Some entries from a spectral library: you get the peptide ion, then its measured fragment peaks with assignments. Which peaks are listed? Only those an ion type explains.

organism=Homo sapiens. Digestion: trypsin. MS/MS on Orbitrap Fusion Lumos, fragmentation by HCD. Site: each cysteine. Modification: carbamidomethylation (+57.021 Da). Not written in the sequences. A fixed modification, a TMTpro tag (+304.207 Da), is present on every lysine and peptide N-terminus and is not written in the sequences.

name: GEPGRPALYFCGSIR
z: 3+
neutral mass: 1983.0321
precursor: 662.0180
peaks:
  120.081 / 6 <imm F>
  136.076 / 4 <imm Y>
  158.092 / 7 <y1-NH3+>
  169.097 / 6 <internal PA>
  175.119 / 33 <y1+>
  271.176 / 6 <y2-NH3+>
  305.214 / 4 <tag ion>
  311.182 / 7 <internal PGR>
  362.236 / 4 <b1+>
  401.230 / 42 <b5++>
  432.257 / 6 <y4+>
  441.244 / 7 <b6-NH3++>
  463.284 / 8 <a2+>
  491.278 / 46 <b2+>
  541.817 / 9 <b8++>
  575.260 / 4 <y5-NH3+>
  592.290 / 9 <y5+>
  623.349 / 17 <b9++>
  645.352 / 6 <b4+>
  656.014 / 6 <p-H2O+++>
  696.883 / 15 <b10++>
  738.875 / 8 <y13-NH3++>
  739.356 / 15 <y6+>
  747.387 / 100 <y13++>
  776.901 / 5 <b11++>
  784.427 / 16 <b5-NH3+>
  805.409 / 16 <b12++>
  839.919 / 9 <b13-H2O++>
  848.925 / 23 <b13++>
  902.418 / 26 <y7+>
  952.515 / 5 <b7-NH3+>
  1015.502 / 18 <y8+>
  1086.538 / 8 <y9+>
  1183.591 / 99 <y10+>
  1379.686 / 4 <y12-NH3+>
  1476.740 / 13 <y13-NH3+>
END
Est. probability: 0.99

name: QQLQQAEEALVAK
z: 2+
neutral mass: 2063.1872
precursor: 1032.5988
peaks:
  305.215 / 31 <tag ion>
  405.279 / 17 <a1+>
  433.274 / 71 <b1+>
  451.320 / 100 <y1+>
  522.358 / 71 <y2+>
  533.339 / 13 <a2+>
  561.332 / 78 <b2+>
  621.426 / 54 <y3+>
  674.415 / 45 <b3+>
  734.510 / 19 <y4+>
  802.475 / 52 <b4+>
  805.547 / 22 <y5+>
  930.532 / 33 <b5+>
  1001.573 / 24 <b6+>
  1130.613 / 19 <b7+>
  1134.670 / 44 <y8+>
  1259.656 / 36 <b8+>
  1260.658 / 40 <b8+ 13C>
  1330.691 / 50 <b9+>
  1443.779 / 40 <b10+>
  1542.844 / 31 <b11+>
  1543.848 / 52 <b11+ 13C>
END
Est. probability: 0.99

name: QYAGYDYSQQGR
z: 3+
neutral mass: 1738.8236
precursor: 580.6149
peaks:
  136.076 / 100 <imm Y>
  158.092 / 3 <y1-NH3+>
  175.119 / 7 <y1+>
  193.097 / 15 <internal GY-CO>
  215.114 / 3 <y2-NH3+>
  216.098 / 3 <internal SQ>
  221.092 / 5 <internal GY>
  232.140 / 6 <y2+>
  251.102 / 9 <internal YS>
  279.097 / 6 <internal YD>
  305.214 / 8 <tag ion>
  336.119 / 6 <internal GYD>
  343.172 / 3 <y3-NH3+>
  360.198 / 10 <y3+>
  405.278 / 4 <a1+>
  433.273 / 54 <b1+>
  471.230 / 4 <y4-NH3+>
  488.257 / 11 <y4+>
  558.261 / 5 <y5-NH3+>
  568.342 / 6 <a2+>
  575.289 / 34 <y5+>
  596.336 / 42 <b2+>
  639.378 / 4 <a3+>
  667.373 / 24 <b3+>
  724.394 / 37 <b4+>
  738.352 / 37 <y6+>
  835.370 / 3 <y7-H2O+>
  836.358 / 4 <y7-NH3+>
  853.378 / 30 <y7+>
  859.464 / 4 <a5+>
  887.459 / 4 <b5+>
  1002.483 / 21 <b6+>
  1016.445 / 6 <y8+>
  1073.462 / 22 <y9+>
  1144.500 / 3 <y10+>
END
Est. probability: 0.99

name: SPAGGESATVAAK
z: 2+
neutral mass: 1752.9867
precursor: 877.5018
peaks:
  305.214 / 16 <tag ion>
  364.251 / 15 <a1+>
  392.246 / 100 <b1+>
  451.319 / 53 <y1+>
  522.357 / 44 <y2+>
  560.337 / 15 <b3+>
  593.394 / 52 <y3+>
  617.358 / 8 <b4+>
  674.379 / 6 <b5+>
  681.882 / 9 <y12++>
  692.465 / 21 <y4+>
  793.510 / 21 <y5+>
  803.422 / 17 <b6+>
  864.545 / 14 <y6+>
  868.496 / 14 <p-H2O++>
  890.453 / 14 <b7+>
  951.579 / 24 <y7+>
  961.490 / 29 <b8+>
  1044.527 / 5 <b9-H2O+>
  1062.535 / 21 <b9+>
  1137.649 / 8 <y9+>
  1143.594 / 19 <b10-H2O+>
  1161.605 / 31 <b10+>
  1194.663 / 24 <y10+>
  1232.641 / 32 <b11+>
  1265.704 / 9 <y11+>
  1303.681 / 18 <b12+>
  1362.753 / 75 <y12+>
END
Est. probability: 0.99